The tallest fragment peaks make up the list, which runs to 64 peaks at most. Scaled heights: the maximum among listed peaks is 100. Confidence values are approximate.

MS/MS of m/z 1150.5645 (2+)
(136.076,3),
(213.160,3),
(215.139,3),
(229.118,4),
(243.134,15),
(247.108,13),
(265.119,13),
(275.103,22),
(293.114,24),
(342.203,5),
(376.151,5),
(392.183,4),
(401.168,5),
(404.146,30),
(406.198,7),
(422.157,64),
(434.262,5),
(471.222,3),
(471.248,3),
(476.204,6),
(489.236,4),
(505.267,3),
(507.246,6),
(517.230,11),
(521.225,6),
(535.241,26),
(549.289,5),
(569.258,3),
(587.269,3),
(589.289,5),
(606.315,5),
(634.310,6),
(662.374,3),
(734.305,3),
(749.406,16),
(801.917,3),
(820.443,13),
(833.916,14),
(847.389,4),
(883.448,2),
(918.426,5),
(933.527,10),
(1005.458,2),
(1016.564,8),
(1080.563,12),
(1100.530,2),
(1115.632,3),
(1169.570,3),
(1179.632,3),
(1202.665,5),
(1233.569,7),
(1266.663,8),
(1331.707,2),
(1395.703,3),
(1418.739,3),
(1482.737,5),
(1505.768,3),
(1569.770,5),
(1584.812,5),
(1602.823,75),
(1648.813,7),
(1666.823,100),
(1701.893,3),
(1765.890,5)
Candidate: EYELVPSSESVM[Oxidation]LASLDSSIK [near certain, 99%]
Modifications: oxidation on M12 | Formula: C99H162N22O38S | Share of listed intensity explained: 89% | Order taken from the database: E1-Y2, S18-K21
Matched peaks: y4 434.262, y5 549.289, y6 662.374, y7 749.406, y8 820.443, y9 933.527, y10 1080.563, y11 1179.632, y12 1266.663, y13 1395.703, y14 1482.737, y15 1569.770, y16 1666.823, y16^2 833.916, y17 1765.890, y17^2 883.448, b2 293.114, b3 422.157, b4 535.241, b5 634.310, y10-CH4SO 1016.564, y11-CH4SO 1115.632, y12-CH4SO 1202.665, y13-CH4SO 1331.707, y14-CH4SO 1418.739, y15-CH4SO 1505.768, y16-CH4SO 1602.823, y16-H2O 1648.813, y16-CH4SO^2 801.917, y17-CH4SO 1701.893, b2-H2O 275.103, b3-H2O 404.146, b4-H2O 517.230, a2 265.119, a4 507.246, a5 606.315, int. LV 213.160, int. EL-CO 215.139, int. LD 229.118, int. EL 243.134, int. VM[Oxidation] 247.108, int. ELV 342.203, int. PSSE 401.168, int. YEL 406.198, int. YELV 505.267, int. PSSESV 587.269, Imm-Y 136.076

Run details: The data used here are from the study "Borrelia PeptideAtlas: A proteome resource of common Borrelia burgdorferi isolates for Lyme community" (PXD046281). The origin of the sample is Borreliella burgdorferi. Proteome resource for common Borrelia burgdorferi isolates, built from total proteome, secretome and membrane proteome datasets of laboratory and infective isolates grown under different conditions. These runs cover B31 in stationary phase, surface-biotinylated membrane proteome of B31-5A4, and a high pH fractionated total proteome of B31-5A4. The sample: run type: fraction series; strain: B31-5A4; extract: total proteome, high pH reversed-phase fractionation; fraction: fraction 1.